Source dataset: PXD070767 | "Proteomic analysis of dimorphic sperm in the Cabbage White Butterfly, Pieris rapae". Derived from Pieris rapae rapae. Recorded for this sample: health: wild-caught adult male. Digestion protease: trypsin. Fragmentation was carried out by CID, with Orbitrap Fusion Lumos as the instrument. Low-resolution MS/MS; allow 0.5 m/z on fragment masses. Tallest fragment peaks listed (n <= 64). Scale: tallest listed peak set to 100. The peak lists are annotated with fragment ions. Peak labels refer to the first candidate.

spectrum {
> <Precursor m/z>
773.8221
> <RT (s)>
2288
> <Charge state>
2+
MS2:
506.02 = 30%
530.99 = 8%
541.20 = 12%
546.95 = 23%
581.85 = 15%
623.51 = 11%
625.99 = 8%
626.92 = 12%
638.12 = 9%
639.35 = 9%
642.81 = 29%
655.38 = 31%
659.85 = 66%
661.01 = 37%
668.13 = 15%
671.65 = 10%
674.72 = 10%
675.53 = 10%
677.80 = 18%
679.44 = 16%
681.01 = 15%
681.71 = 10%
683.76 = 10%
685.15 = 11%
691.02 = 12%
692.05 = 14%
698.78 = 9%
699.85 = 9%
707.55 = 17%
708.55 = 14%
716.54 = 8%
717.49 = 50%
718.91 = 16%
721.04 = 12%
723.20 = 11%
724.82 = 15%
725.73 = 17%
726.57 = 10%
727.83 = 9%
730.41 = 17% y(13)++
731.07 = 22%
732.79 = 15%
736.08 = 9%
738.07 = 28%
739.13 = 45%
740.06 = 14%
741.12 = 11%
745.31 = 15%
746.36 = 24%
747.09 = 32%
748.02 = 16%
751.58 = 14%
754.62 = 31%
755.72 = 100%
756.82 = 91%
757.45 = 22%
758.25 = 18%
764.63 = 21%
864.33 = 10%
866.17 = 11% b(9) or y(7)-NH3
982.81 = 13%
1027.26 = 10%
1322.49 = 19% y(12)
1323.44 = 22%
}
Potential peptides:
* SHGGPVESDEDFDR: 90%
Monoisotopic mass: 1545.6332 Da
Precursor mass error: -2.3 ppm
Explained intensity: 4%
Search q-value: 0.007
Protein match: Cytochrome c oxidase subunit 5A, mitochondrial (PIBRA_LOCUS1527, A0A9P0T280)
Residues: 32-45
Order not shown by the fragments: G3-R14